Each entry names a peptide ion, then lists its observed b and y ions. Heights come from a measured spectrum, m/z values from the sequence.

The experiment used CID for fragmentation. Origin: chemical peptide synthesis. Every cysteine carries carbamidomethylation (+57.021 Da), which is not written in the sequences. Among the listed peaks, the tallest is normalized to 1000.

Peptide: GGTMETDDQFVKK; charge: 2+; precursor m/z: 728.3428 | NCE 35
216.098 43 b_3
275.208 362 y_2
347.138 30 b_4
374.276 114 y_3
440.232 76 y_7++
476.181 215 b_5
490.756 23 y_8++
521.345 211 y_4
555.277 262 y_9++
577.229 84 b_6
620.798 545 y_10++
649.403 792 y_5
655.290 126 b_12++
671.321 397 y_11++
692.256 477 b_7
699.832 284 y_12++
764.430 639 y_6
807.283 368 b_8
879.457 520 y_7
935.341 45 b_9
980.505 1000 y_8
1082.410 102 b_10
1109.547 582 y_9
1181.478 227 b_11
1240.588 96 y_10
1309.573 104 b_12
1341.635 8 y_11

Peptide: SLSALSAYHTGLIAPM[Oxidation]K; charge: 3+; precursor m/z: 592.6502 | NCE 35
196.104 1 y_3++
201.123 58 b_2
288.155 23 b_3
288.165 23 y_5++
294.148 2 y_2
359.193 14 b_4
373.217 4 y_7++
391.201 23 y_3
423.741 2 y_8++
462.238 66 y_4
465.738 8 b_9++
472.277 40 b_5
492.271 23 y_9++
516.261 10 b_10++
544.772 8 b_11++
559.309 28 b_6
573.802 107 y_10++
575.322 149 y_5
601.314 43 b_12++
609.321 85 y_11++
630.346 17 b_7
652.837 327 y_12++
657.856 92 b_13++
688.406 15 y_6
693.375 21 b_14++
709.379 207 y_13++
744.898 133 y_14++
745.428 133 y_7
788.414 1000 y_15++
793.409 5 b_8
815.419 8 b_16++
846.475 14 y_8
930.468 5 b_9
983.534 3 y_9
1031.516 1 b_10
1088.537 9 b_11
1146.598 1 y_10
1201.621 10 b_12
1217.635 1 y_11
1304.667 1 y_12
1314.705 1 b_13
1385.742 1 b_14

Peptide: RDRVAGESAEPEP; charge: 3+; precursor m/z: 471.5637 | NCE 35
136.571 1 b_2++
214.622 3 b_3++
245.113 48 y_2
264.156 4 b_4++
272.135 16 b_2
328.185 7 b_6++
342.166 43 y_3
428.236 17 b_3
436.223 64 b_8++
527.305 5 b_4
536.263 179 b_10++
542.246 9 y_5
571.278 16 y_11++
584.789 28 b_11++
598.342 15 b_5
628.791 5 y_12++
629.278 14 y_6
649.310 1000 b_12++
655.363 6 b_6
758.320 6 y_7
784.406 2 b_7
815.342 3 y_8
871.438 1 b_8
886.379 1 y_9

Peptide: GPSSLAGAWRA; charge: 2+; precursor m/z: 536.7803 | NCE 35
155.081 5 b_2
242.114 37 b_3
246.156 60 y_2
280.651 1 y_5++
316.169 3 y_6++
329.146 28 b_4
416.227 6 y_8++
432.235 167 y_3
442.230 266 b_5
459.743 9 y_9++
492.257 555 b_10++
503.272 112 y_4
513.267 205 b_6
560.294 708 y_5
570.288 36 b_7
631.331 1000 y_6
641.325 57 b_8
744.415 140 y_7
827.405 49 b_9
831.447 90 y_8
918.479 56 y_9
983.506 1 b_10